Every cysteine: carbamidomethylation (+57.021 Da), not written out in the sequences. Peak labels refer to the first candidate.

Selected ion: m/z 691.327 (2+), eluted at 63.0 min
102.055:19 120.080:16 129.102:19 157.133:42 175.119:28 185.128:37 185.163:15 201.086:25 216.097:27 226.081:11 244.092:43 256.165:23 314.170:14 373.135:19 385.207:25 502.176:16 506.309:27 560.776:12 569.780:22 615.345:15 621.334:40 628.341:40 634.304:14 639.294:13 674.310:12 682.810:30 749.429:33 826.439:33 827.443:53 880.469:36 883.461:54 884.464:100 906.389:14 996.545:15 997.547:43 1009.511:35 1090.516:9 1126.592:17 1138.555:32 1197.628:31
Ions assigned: 175.119 = y1 +R; 506.309 = y4 +AFL; 621.334 = y5 +D; 749.429 = y6 +K; 880.469 = y7 +M; 1009.511 = y8 +E; 1138.555 = y9 +E; 569.780 = y9 2+; 634.304 = y10 2+ +E; 244.092 = b2 +NE; 373.135 = b3 +E; 502.176 = b4 +E; 560.776 = y9-H2O 2+; 226.081 = b2-H2O; 216.097 = a2; 682.810 = parent-NH3 2+; 102.055 = imm E; 120.080 = imm F
Top hit: NEEEMKDAFLR (confidence 0.99)
Modified residues: none
Intensity explained: 41%
Neutral mass: 1380.639 Da
Termini: one end was not made by the enzyme
Stretches of unproven order: A8-L10

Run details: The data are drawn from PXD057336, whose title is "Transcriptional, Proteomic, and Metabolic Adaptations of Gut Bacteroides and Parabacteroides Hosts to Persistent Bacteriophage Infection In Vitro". Peptides were produced with trypsin as the protease. MS instrument: Orbitrap Exploris 480 | fragmentation: HCD.